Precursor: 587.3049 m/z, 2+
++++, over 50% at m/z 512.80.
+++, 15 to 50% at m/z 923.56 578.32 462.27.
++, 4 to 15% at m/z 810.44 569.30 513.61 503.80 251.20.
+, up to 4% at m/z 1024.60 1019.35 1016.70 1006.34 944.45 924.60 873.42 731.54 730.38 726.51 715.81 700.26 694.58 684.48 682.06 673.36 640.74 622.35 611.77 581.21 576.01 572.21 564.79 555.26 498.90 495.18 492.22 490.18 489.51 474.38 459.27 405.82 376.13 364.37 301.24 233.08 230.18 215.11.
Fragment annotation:
- p-H2O²⁺, 578.32
- b6, 923.56
- b2-H2O, 462.27
- y2, 251.20
- b5, 810.44
- b7, 1024.60
- y3, 364.37
- b6+i, 924.60
Peptide call: [+229.1629]-SYTTQLTM (very strong)
Modified residues: a TMT 6/10/11-plex tag on the N-terminus; Formula: C48[13C]4H85N10[15N]O17S; Calculated mass: 1172.5950 Da; Intensity explained: 39%; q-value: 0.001; Neutral mass: 1172.595 Da

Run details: Species listed for the study: Homo sapiens and Mus musculus. The sample was digested using trypsin. Frag. method: CID. Low-resolution MS/MS; allow 0.5 m/z on fragment masses.